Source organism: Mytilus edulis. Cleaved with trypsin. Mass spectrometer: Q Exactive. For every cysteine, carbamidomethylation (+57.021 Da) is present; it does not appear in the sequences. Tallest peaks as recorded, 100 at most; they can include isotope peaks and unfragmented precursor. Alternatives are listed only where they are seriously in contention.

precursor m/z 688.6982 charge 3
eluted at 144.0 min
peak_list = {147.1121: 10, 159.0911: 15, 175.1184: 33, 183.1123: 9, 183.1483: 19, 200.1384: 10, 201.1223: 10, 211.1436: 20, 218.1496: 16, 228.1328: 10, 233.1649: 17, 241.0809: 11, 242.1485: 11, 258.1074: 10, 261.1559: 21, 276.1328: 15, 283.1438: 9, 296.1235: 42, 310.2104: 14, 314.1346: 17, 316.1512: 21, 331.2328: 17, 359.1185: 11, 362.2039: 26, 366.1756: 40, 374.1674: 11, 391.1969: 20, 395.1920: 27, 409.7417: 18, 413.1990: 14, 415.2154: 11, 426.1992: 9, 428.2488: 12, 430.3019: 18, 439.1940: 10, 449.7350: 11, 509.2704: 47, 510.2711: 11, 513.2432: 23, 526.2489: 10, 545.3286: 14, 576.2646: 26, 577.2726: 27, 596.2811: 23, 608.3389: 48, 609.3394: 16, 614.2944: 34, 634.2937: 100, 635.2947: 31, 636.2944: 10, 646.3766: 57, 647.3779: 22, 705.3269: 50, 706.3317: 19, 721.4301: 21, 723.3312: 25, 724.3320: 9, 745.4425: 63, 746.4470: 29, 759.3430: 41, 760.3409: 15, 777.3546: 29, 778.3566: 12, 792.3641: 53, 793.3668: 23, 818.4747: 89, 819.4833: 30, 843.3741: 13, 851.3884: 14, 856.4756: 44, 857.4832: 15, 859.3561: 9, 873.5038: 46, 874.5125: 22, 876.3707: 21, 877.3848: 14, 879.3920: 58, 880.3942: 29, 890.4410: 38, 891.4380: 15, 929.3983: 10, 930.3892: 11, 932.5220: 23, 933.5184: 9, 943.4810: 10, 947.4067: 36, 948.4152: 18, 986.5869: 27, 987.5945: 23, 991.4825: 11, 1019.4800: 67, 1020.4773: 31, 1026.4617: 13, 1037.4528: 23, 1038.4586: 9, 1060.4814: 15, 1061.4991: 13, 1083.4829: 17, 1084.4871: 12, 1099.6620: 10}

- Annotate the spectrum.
  147.1121 y1, 261.1559 y3, 362.2039 y4, 509.2704 y5, 608.3389 y6, 721.4301 y7, 818.4747 y8, 409.7417 y8++, 932.5220 y9, 366.1756 b3, 513.2432 b4, 614.2944 b5, 777.3546 b6, 890.4410 b7, 1019.4800 b8, 596.2811 b5-H2O, 759.3430 b6-H2O, 201.1223 a2, 991.4825 a8, 310.2104 internal PLV, 510.2711 y5 iso1, 609.3394 y6 iso1, 760.3409 b6-H2O iso1, 778.3566 b6 iso1, 819.4833 y8 iso1, 891.4380 b7 iso1, 933.5184 y9 iso1, 1020.4773 b8 iso1

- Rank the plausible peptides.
  DLHFTYLEINPLVFTGGK (99%)

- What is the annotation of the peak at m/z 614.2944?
  That peak, m/z 614.2944, is b5: the first 5 residues (DLHFT), charge 1+.

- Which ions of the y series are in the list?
  y1, y3, y4, y5, y6, y7, y8 and y9.

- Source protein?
  ATP citrate synthase (MEDL_46335, A0A8S3TIU1), residues 280 to 297 (shared; other genes: 1).

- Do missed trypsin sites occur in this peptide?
  Count: 0.